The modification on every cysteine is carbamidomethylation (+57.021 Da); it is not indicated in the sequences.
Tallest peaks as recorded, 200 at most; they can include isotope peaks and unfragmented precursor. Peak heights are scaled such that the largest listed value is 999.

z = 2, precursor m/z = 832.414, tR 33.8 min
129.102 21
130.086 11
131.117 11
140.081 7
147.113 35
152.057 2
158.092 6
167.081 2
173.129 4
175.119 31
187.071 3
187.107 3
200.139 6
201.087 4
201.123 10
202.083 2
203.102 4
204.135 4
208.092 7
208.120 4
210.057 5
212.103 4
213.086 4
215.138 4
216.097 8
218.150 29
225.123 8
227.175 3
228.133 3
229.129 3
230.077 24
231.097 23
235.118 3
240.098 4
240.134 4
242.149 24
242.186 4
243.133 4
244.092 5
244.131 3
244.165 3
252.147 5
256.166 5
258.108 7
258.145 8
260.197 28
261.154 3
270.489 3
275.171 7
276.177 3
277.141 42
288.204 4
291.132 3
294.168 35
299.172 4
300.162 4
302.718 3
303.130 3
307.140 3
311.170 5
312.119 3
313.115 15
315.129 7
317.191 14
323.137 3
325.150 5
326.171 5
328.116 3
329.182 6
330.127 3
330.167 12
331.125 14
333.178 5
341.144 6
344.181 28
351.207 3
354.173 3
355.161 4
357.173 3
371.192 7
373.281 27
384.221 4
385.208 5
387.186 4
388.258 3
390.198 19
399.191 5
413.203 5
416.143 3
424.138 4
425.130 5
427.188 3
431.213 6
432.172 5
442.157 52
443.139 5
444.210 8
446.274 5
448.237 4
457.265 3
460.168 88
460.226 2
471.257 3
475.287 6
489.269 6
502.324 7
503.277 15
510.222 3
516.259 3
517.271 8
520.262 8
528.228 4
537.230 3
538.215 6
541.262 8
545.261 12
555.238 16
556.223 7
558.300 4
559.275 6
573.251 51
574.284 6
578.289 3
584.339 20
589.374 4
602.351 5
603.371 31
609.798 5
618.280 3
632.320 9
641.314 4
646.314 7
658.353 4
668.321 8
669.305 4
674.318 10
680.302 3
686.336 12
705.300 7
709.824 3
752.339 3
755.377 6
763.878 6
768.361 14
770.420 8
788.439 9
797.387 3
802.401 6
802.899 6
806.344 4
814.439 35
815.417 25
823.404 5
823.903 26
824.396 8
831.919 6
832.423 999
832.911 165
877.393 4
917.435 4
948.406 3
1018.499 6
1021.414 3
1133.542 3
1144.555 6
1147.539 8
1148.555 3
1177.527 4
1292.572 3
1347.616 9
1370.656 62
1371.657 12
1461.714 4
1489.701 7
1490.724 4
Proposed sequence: HRPEQVAAEEAEAAR
Conf.: 99%
Modifications: none
Theoretical neutral mass: 1662.8074 Da
Bond coverage: 10 of 14
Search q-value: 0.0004
Protein's organism: Caenorhabditis elegans
Observed mass: 1662.813 Da
Residues the ladder does not order: P3-E4, Q5-V6, A7-E9
Interpreted peaks: 158.09: y1-NH3; 175.12: y1; 229.13: y2-NH3; 242.15: internal VAA; 277.14: b2-NH3; 294.17: b2; 299.17: internal QVA; 300.16: y3-NH3; 312.12: internal AEE-H2O; 317.19: y3; 330.13: internal AEE; 355.16: internal PEQ; 371.19: internal VAAE; 517.27: y5; 520.26: b4; 574.28: b10 2+; 609.80: b11 2+; 646.31: y6; 674.32: b12 2+; 709.82: b13 2+; 755.38: y14-NH3 2+; 763.88: y14 2+; 823.40: precursor-H2O 2+; 823.90: precursor-NH3 2+; 917.44: y9; 1018.50: b9; 1144.56: y11; 1147.54: b10; 1347.62: b12; 1370.66: y13; 1371.66: y13 M+1; 1461.71: a14; 1489.70: b14

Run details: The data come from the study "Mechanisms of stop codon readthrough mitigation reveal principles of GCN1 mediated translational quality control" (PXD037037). The study's record names Caenorhabditis elegans and Homo sapiens. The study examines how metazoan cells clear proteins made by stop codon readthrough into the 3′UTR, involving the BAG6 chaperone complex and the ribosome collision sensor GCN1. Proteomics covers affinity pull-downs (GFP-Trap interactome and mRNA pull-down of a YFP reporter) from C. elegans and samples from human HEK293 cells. Digestion protease: trypsin. Precursors were fragmented using HCD; instrument: Q Exactive HF.